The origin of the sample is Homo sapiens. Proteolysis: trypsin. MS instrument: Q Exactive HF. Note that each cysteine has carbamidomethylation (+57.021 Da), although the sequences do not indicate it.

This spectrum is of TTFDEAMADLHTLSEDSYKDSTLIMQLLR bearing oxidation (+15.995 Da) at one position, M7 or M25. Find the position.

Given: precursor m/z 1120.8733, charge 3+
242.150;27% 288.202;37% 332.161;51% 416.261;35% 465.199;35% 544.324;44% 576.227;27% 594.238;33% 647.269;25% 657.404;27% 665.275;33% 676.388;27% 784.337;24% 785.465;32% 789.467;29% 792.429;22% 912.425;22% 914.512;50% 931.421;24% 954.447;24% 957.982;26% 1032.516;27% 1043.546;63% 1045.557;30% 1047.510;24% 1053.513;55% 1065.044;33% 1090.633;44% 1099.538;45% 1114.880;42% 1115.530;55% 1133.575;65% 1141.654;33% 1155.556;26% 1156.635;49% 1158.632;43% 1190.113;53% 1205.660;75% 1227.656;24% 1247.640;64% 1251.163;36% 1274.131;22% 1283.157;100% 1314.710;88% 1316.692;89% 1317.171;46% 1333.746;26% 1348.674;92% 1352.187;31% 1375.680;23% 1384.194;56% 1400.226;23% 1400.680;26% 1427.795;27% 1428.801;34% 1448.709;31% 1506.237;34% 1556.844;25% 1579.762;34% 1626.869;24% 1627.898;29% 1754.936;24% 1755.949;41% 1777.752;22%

The modified residue is M25: TTFDEAMADLHTLSEDSYKDSTLIM[+15.9949]QLLR. The fragment evidence, y19(2+) at 1133.575, y10 at 1205.660 and y22(2+) at 1283.157, agrees with M25 but not with M7.

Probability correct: 0.99
Ion assignments: 242.15 int(QL); 288.20 y2; 332.16 b3-H2O; 465.20 b4; 576.23 b5-H2O; 594.24 b5; 647.27 b6-H2O; 665.28 b6; 676.39 y5; 789.47 y6; 792.43 y13(2+); 957.98 y16(2+); 1053.51 y27(3+); 1065.04 y18(2+); 1090.63 y9; 1099.54 precursor-CH4SO(3+); 1114.88 precursor-H2O(3+); 1133.58 y19(2+); 1141.65 y10-CH4SO; 1190.11 y20(2+); 1205.66 y10; 1247.64 y21(2+); 1274.13 y22-H2O(2+); 1283.16 y22(2+); 1333.75 y11; 1348.67 y23(2+); 1352.19 y24-CH4SO(2+); 1375.68 y24-NH3(2+); 1384.19 y24(2+); 1448.71 y25(2+); 1506.24 y26(2+); 1579.76 y27(2+); 1777.75 b16